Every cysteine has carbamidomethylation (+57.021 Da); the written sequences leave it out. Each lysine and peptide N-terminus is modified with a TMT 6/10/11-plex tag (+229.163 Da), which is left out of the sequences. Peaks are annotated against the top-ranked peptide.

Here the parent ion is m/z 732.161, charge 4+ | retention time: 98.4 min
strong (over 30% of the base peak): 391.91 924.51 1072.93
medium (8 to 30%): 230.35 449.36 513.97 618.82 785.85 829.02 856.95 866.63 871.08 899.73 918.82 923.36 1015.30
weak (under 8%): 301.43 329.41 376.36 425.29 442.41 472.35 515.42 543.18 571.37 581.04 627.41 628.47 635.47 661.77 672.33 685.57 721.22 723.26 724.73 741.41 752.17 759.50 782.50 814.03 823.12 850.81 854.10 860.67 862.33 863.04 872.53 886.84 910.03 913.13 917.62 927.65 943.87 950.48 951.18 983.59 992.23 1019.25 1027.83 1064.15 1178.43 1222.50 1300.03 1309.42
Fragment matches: [(301.43, "a1"), (329.41, "b1"), (376.36, "y1"), (391.91, "y4 2+"), (442.41, "b2"), (449.36, "y5 2+"), (513.97, "y6 2+"), (571.37, "b3"), (618.82, "y11 3+"), (759.50, "b5"), (782.50, "y4"), (814.03, "y9 2+"), (829.02, "b11 2+ or y17 3+"), (866.63, "y18 3+"), (871.08, "y10 2+"), (872.53, "b6"), (918.82, "y11-H2O 2+"), (927.65, "y11 2+"), (943.87, "b7"), (992.23, "y12 2+"), (1015.30, "b14 2+"), (1027.83, "y13 2+"), (1072.93, "b15 2+ or b8"), (1178.43, "y16 2+")]
Rank 1: VIETSLAELNKNEEDSYRK
Reliability: near certain, 99%
Molecular formula: C119[13C]12H216N29[15N]3O42
Calculated monoisotopic mass: 2924.6064 Da
Backbone bonds with an ion: 13 of 18
Protein: Small ribosomal subunit protein eS1 (PAPYR_7899, A0ABQ9YMN6)
Organism: Paratrimastix pyriformis
Order not fixed by the main ion series: T4-S5, K11-E13, S16-R18

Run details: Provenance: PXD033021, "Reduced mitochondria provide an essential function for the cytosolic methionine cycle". Taxonomy: Paratrimastix pyriformis. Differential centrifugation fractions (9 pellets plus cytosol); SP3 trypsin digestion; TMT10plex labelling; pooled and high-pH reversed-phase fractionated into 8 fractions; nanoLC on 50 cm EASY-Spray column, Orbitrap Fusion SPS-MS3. Sample details: material: cells; tmt channels: differential centrifugation subcellular fractions (LOPIT). The digest was prepared with trypsin. The mass spectrometer used was Orbitrap Fusion, with CID as the fragmentation method. Fragment tolerance: 0.5 m/z.